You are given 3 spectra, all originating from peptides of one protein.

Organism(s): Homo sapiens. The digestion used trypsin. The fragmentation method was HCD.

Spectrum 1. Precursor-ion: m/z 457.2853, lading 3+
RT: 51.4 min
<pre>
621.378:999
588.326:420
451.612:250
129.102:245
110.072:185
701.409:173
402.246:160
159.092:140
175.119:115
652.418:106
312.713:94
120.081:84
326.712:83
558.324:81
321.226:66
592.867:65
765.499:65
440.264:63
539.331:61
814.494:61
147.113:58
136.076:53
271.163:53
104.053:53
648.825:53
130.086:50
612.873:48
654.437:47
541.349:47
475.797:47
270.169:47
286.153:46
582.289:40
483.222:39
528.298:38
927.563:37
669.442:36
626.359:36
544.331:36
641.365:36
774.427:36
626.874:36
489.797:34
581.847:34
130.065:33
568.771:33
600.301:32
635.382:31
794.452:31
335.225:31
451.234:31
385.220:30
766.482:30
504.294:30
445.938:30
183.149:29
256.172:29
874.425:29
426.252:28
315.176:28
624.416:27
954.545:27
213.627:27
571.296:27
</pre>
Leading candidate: KGTRIIIWNLR
Confidence: very strong
Annotated peaks: 175.119 y1, 402.246 y3, 588.326 y4, 701.409 y5, 814.494 y6, 592.867 y9(2+), 621.378 y10(2+), 669.442 b6, 335.225 b6(2+), 385.220 y3-NH3, 571.296 y4-NH3, 286.153 y4-NH3(2+), 213.627 b4-NH3(2+), 539.331 b5-NH3, 270.169 b5-NH3(2+), 652.418 b6-NH3, 326.712 b6-NH3(2+), 765.499 b7-NH3, 475.797 b8-H2O(2+), 451.612 p-NH3(3+), 315.176 internal-GTR, 159.092 immonium W

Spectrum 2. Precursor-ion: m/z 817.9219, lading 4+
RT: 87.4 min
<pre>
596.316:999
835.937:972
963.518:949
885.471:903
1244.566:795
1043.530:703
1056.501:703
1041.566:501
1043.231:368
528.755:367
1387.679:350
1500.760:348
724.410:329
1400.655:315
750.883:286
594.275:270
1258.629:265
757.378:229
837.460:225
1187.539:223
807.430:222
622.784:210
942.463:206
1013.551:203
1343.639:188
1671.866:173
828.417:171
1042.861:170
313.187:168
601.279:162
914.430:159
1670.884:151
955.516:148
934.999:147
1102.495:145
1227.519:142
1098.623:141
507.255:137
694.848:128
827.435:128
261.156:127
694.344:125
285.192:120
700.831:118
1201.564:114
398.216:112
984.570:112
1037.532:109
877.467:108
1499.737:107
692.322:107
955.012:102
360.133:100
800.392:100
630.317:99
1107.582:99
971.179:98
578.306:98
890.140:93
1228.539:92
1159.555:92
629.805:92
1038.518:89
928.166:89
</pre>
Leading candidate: [Carbamyl]-VGC[Carbamidomethyl]QLRANNMGVGVVGIIEC[Carbamidomethyl]NFLKPTHNK
Confidence: very strong
Annotated peaks: 261.156 y2, 398.216 y3, 596.316 y5, 724.410 y6, 984.570 y8, 1258.629 y10, 1387.679 y11, 694.344 y11(2+), 1500.760 y12, 750.883 y12(2+), 807.430 y13(2+), 1670.884 y14, 835.937 y14(2+), 885.471 y15(2+), 934.999 y16(2+), 963.518 y17(2+), 1041.566 y19(2+), 890.140 y24(3+), 1042.861 y28(3+), 360.133 b3, 601.279 b5, 757.378 b6, 828.417 b7, 942.463 b8, 1056.501 b9, 528.755 b9(2+), 1187.539 b10, 594.275 b10(2+), 1244.566 b11, 622.784 b11(2+), 1343.639 b12, 1400.655 b13, 700.831 b13(2+), 1499.737 b14, 578.306 y5-H2O, 827.435 y14-NH3(2+), 955.012 y17-NH3(2+), 692.322 b13-NH3(2+), 1159.555 a10, 313.187 internal-GVGV, 694.848 y11(2+) isotope, 955.516 y17-NH3(2+) isotope

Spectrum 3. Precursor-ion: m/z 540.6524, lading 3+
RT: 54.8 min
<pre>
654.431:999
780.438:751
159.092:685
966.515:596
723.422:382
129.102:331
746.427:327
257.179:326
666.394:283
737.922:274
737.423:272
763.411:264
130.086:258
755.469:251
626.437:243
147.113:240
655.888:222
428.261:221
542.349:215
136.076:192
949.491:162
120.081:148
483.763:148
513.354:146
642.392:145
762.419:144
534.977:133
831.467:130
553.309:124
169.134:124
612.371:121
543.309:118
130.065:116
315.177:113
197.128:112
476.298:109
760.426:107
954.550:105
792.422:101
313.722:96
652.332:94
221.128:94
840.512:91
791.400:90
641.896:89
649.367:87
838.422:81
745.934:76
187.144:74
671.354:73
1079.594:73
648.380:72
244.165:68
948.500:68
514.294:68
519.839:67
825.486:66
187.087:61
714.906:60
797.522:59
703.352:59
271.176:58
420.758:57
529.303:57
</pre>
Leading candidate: GTRIIIWNLRSYK
Confidence: very strong
Annotated peaks: 147.113 y1, 553.309 y4, 666.394 y5, 780.438 y6, 966.515 y7, 483.763 y7(2+), 1079.594 y8, 315.177 b3, 428.261 b4, 271.176 b5(2+), 654.431 b6, 840.512 b7, 420.758 b7(2+), 954.550 b8, 612.371 b10(2+), 655.888 b11(2+), 737.423 b12(2+), 129.102 y1-H2O, 130.086 y1-NH3, 648.380 y5-H2O, 649.367 y5-NH3, 762.419 y6-H2O, 763.411 y6-NH3, 948.500 y7-H2O, 949.491 y7-NH3, 626.437 a6, 534.977 p-NH3(3+), 136.076 immonium Y, 159.092 immonium W, 737.922 b12(2+) isotope

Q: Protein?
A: MORC family CW-type zinc finger protein 3 (MORC3, Q14149).

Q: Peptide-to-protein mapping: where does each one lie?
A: KGTRIIIWNLR (192-202), GTRIIIWNLRSYK (193-205), VGCQLRANNMGVGVVGIIECNFLKPTHNK (330-358).

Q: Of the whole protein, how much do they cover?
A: The peptides include 43 of the 939 residues of the protein (5%).